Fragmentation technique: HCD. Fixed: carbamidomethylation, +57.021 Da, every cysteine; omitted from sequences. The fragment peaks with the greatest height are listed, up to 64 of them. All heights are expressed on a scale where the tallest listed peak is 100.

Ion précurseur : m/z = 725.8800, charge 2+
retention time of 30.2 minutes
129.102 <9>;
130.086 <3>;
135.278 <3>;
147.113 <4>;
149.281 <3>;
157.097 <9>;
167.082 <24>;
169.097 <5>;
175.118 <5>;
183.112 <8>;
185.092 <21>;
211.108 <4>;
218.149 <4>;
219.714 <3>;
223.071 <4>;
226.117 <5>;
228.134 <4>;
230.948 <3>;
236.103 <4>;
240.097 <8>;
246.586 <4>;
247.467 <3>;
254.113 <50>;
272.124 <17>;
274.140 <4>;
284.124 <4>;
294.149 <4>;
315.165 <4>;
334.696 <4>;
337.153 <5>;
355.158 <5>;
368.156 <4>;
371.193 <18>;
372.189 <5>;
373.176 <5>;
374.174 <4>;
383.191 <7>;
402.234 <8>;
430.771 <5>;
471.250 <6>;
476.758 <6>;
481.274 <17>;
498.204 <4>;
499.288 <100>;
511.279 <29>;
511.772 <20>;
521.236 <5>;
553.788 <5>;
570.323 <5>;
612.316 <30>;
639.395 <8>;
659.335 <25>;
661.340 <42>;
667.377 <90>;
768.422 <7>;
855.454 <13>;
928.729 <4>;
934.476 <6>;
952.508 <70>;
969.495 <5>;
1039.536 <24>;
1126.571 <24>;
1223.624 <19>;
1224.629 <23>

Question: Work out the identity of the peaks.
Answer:
499.288	y5
667.377	y7
952.508	y10
254.113	int PSS-H2O
612.316	y13++
1126.571	y12
1039.536	y11
167.082	int PS-H2O
1224.629	y13 M+1
185.092	int PS
1223.624	y13
371.193	int VPSS
481.274	y5-H2O
272.124	int PSS
855.454	y9
129.102	y1-H2O
157.097	int PS-CO
402.234	y4
768.422	y8
383.191	int PSTP
476.758	y10++
570.323	y6
169.097	int PA
228.134	b3
147.113	y1
218.149	y2
130.086	y1-NH3

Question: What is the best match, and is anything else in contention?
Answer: GAVPSSPSTPAPPSAK
Reliability: very strong

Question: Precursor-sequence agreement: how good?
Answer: The m/z should be 725.8805 in theory, so the error is -0.6 ppm.